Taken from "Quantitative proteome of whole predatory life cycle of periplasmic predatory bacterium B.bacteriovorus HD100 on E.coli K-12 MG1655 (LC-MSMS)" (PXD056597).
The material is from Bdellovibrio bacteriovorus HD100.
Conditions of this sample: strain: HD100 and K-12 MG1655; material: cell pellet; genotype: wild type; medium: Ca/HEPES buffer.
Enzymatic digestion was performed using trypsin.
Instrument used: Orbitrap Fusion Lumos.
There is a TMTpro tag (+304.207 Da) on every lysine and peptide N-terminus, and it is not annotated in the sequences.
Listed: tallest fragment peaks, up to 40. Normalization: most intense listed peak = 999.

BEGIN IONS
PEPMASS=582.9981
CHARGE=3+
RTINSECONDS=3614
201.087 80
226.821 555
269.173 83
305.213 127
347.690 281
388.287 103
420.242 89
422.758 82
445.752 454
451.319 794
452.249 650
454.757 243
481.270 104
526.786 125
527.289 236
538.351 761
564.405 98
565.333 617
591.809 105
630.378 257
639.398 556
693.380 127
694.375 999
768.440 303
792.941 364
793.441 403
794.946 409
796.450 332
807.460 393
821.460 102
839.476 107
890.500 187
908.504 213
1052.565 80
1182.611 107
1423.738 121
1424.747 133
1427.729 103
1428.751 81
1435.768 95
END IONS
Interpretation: M[Oxidation]LELTAETSK
Chance of being right: 99%
Also possible: -
PTMs: oxidation on M1
Formula: C63[13C]14H133N13[15N]4O25S
Calculated monoisotopic mass: 1745.9730 Da
Error: -0.3 ppm
Share of listed intensity explained: 56%
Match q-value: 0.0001
Organism: Bdellovibrio bacteriovorus
Neutral mass: 1745.972 Da
Assignments: internal-AE = 201.087 | whole tag = 305.213 | y5 2+ = 420.242 | y1 = 451.319 | b1 = 452.249 | y2 = 538.351 | b2 = 565.333 | b3-CH4SO = 630.378 | y3 = 639.398 | b3 = 694.375 | y4 = 768.440 | b4 = 807.460 | y5-H2O = 821.460 | y5 = 839.476 | b5-H2O = 890.500 | b5 = 908.504